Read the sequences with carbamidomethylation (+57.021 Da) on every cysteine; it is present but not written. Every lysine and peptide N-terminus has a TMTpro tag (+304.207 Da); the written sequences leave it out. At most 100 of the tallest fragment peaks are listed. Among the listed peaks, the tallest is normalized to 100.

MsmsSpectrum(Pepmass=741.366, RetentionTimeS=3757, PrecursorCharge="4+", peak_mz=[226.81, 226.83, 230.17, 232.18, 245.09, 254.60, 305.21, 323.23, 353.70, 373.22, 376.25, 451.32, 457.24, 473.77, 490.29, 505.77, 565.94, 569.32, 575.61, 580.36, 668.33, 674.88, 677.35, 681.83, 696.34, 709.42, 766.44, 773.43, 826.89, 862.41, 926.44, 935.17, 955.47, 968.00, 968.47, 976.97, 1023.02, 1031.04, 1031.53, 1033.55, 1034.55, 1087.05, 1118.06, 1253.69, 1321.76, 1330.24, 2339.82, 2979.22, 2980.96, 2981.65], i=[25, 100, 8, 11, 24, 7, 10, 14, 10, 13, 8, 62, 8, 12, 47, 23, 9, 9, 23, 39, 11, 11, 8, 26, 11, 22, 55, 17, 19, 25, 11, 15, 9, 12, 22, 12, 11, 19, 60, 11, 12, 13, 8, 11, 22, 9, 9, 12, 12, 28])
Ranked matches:
  YTHFDAGTHGFNAQTPM(ox)WEK | 0.99
Theoretical neutral mass: 2961.4365 Da
Intensity explained: 33%
Cleavages seen: 12 of 19
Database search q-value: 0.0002
Annotated peaks:
305.21  cleaved tag
353.70  b3(2+)
451.32  y1
457.24  y4(2+)
473.77  y5-CH4SO(2+)
505.77  y5(2+)
569.32  b2
580.36  y2
696.34  b10(2+)
766.44  y3
826.89  b12(2+)
862.41  b13(2+)
926.44  b14(2+)
968.47  b5
976.97  b15(2+)

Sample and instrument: The enzyme used for digestion was trypsin. The data come from Orbitrap Fusion Lumos.